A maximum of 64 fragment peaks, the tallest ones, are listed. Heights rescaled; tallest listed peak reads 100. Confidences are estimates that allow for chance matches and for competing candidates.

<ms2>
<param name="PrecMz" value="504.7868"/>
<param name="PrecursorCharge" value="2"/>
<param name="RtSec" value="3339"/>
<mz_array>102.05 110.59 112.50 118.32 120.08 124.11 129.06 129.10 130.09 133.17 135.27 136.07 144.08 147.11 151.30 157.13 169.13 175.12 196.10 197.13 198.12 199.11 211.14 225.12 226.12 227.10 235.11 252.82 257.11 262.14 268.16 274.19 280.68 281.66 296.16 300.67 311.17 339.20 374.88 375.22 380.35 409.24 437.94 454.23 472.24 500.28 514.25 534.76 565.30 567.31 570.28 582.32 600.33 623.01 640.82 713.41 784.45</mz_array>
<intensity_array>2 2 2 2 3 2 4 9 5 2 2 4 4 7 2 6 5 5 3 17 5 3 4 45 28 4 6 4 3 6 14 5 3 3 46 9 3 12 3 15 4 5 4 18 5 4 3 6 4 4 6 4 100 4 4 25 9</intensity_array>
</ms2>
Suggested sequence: IE[Dehydrated]AIPQIDK (highly likely, 90%)
Modifications: dehydration on E2; Error: -6.0 ppm; Share of listed intensity explained: 74%; Bond coverage: 6 of 8; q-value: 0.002; Protein match: Glutathione S-transferase class-mu 26 kDa isozyme (P08515); Taxon: Schistosoma japonicum
Annotation:
m/z 600.33: y5
m/z 296.16: b3
m/z 225.12: b2
m/z 226.12: int(PQ)
m/z 713.41: y6
m/z 454.23: int(PQID)
m/z 197.13: a2
m/z 375.22: y3
m/z 268.16: a3
m/z 339.20: int(IPQ)
m/z 784.45: y7
m/z 300.67: y5++
m/z 129.10: y1-H2O
m/z 147.11: y1
m/z 262.14: y2
m/z 198.12: int(PQ-CO)
m/z 130.09: y1-NH3
m/z 409.24: b4
m/z 211.14: int(IP)
m/z 582.32: y5-H2O

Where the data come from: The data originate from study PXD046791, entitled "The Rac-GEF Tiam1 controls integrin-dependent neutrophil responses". The sample material stems from Mus musculus. The sample: material: neutrophils; treatment: fMLP; bait GST-Rac1-G15A; extract: GST-Rac1-G15A pull-down, high-pH reversed-phase fractions. Protein cleavage by trypsin. Run on Orbitrap Fusion Lumos, fragmented with HCD.